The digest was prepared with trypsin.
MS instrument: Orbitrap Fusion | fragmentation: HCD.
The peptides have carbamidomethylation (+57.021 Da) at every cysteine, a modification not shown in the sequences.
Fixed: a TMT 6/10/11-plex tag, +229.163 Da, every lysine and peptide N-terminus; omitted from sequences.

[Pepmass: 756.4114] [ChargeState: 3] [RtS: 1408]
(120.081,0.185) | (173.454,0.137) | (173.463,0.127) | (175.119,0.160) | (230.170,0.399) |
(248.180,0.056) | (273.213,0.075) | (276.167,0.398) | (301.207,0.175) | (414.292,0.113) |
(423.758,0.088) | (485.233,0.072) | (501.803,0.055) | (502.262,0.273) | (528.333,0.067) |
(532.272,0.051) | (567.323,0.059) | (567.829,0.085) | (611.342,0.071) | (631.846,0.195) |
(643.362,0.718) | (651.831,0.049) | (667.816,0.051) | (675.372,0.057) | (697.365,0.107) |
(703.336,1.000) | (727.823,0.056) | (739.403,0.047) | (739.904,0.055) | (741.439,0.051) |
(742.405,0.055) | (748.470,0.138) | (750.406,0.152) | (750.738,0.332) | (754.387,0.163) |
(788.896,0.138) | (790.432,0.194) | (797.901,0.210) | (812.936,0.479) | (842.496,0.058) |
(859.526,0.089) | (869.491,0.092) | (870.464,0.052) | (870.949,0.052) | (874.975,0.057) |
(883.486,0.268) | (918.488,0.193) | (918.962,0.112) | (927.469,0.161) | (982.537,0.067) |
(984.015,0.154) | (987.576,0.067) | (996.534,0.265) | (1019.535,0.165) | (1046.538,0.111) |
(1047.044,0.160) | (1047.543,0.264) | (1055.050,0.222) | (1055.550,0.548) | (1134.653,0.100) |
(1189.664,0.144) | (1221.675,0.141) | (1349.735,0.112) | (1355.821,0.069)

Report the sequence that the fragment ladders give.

The precursor has m/z 756.4114 and charge 3+, which gives a neutral mass of 2266.212 Da.

y series, reading in from the C-terminus, initial value water plus a proton (19.018):
y1 175.119: +156.101 = R
y2 276.167: +101.048 = T
y4 502.262: +226.095 = possibly E + P (order not shown)
y5 859.526: +357.264 = K(+229.16)
y6 987.576: +128.050 = Q
y7 1134.653: +147.077 = F
y8 1221.675: +87.022 = S
y9 1349.735: +128.060 = Q
Subtracting the last y ion from MH+: 917.48 = residues left unassigned

The b series is read from the N-terminus and starts from a proton (1.007):
b1 301.207: +300.200 = A with the terminal +229.16
b2 414.292: +113.085 = L/I
b3 528.333: +114.041 = N
b4 643.362: +115.029 = D
b5 790.432: +147.070 = F
b6 918.488: +128.056 = Q
b7 1046.538: +128.050 = Q

That gives ALNDFQQSFQK[226.095 Da]TR; these steps do not settle the rest. L stands for leucine or isoleucine, which have the same mass.

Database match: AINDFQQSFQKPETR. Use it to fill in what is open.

Gap 226.095 -> PE (226.095)
Total: 2266.211 Da calculated, 2266.212 Da from the precursor.

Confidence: very high
What each peak is:
imm(F) 120.081
y(1) 175.119
cleaved tag 230.170
a(1) 273.213
y(2) 276.167
b(1) 301.207
b(2) 414.292
y(4)-NH3 485.233
y(4) 502.262
b(3) 528.333
y(7)²⁺ 567.829
y(8)²⁺ 611.342
b(4) 643.362
y(9)²⁺ 675.372
y(10)²⁺ 739.403
y(10)²⁺ 13C 739.904
p-H2O³⁺ 750.406
p-NH3³⁺ 750.738
b(5) 790.432
y(11)²⁺ 812.936
y(5)-NH3 842.496
y(5) 859.526
b(11)-NH3²⁺ 874.975
b(11)²⁺ 883.486
b(6) 918.488
y(13)-NH3²⁺ 918.962
y(13)²⁺ 927.469
y(14)²⁺ 984.015
y(6) 987.576
b(13)²⁺ 996.534
b(7) 1046.538
y(7) 1134.653
y(8) 1221.675
y(9) 1349.735